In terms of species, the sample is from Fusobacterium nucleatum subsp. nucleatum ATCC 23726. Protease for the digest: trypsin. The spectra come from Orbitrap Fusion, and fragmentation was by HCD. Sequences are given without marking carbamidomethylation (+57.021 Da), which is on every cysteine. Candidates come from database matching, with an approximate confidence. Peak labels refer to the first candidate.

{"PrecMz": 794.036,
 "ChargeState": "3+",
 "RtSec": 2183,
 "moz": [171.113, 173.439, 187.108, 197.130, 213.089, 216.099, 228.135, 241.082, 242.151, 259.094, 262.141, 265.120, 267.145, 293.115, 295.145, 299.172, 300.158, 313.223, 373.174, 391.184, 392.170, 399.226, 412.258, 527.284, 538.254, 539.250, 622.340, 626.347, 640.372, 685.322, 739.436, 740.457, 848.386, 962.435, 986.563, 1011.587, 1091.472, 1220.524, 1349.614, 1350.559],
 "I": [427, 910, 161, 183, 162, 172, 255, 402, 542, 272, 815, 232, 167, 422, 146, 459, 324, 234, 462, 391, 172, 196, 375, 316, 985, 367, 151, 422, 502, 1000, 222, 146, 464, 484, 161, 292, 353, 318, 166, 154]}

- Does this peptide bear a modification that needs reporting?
  None.

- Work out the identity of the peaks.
  y2 +DK at 262.141; y3 +E at 391.184; y4 +F at 538.254; y5 +F at 685.322; y6 +Y at 848.386; y7 +N at 962.435; y8 +E at 1091.472; y9 +E at 1220.524; b2 +IG at 171.113; b3 +A at 242.151; b5 +VA at 412.258; b7 +LD at 640.372; b8 +V at 739.436; y3-H2O at 373.174; int. GAV at 228.135; int. EE-H2O at 241.082; int. EE at 259.094; int. YE-CO at 265.120; int. YE at 293.115; int. FF at 295.145; int. GAVA at 299.172; int. ALD at 300.158; int. VALD at 399.226

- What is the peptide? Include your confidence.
  IGAVALDVYEEEENYFFEDK
Posterior probability: 0.99